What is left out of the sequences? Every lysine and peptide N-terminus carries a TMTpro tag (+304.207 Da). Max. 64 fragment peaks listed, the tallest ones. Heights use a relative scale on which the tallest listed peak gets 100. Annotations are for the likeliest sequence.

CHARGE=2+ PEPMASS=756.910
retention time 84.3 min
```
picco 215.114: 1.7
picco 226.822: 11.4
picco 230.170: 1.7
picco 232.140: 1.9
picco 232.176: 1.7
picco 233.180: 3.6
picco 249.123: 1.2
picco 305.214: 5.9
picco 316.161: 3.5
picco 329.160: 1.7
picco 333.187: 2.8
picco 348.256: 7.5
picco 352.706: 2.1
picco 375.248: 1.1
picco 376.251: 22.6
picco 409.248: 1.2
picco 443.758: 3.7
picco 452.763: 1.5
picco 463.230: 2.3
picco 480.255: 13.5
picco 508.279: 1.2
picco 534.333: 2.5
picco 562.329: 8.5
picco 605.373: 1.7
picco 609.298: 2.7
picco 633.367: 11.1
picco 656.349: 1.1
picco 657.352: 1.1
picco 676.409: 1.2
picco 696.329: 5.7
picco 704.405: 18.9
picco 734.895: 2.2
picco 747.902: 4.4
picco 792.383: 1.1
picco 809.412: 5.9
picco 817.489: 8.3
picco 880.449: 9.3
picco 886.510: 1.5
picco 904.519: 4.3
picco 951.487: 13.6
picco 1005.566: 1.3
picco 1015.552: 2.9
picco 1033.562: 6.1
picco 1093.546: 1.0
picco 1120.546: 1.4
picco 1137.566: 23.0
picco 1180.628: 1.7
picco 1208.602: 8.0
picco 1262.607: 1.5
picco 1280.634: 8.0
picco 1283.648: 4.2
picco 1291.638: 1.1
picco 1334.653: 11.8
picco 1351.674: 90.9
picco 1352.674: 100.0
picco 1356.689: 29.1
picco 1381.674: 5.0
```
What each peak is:
1137.566 y10
376.251 b1
704.405 b4
951.487 y9
480.255 y4
633.367 b3
880.449 y8
562.329 b2
817.489 b5
348.256 a1
1033.562 b7
305.214 tag ion
809.412 y7
696.329 y6
747.902 precursor-H2O²⁺
904.519 b6
316.161 y3-NH3
1015.552 b7-H2O
333.187 y3
609.298 y5
534.333 a2
463.230 y4-NH3
232.140 y2
215.114 y2-NH3
605.373 a3
1180.628 b8
329.160 int(WAA)
886.510 b6-H2O
1120.546 y10-NH3
1005.566 a7
676.409 a4
792.383 y7-NH3
Leading candidate: AWAALSEFTGR - firm, 99%
Residues the ladder does not order: G10-R11

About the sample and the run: Protease used: trypsin. Acquisition was done on Orbitrap Fusion Lumos.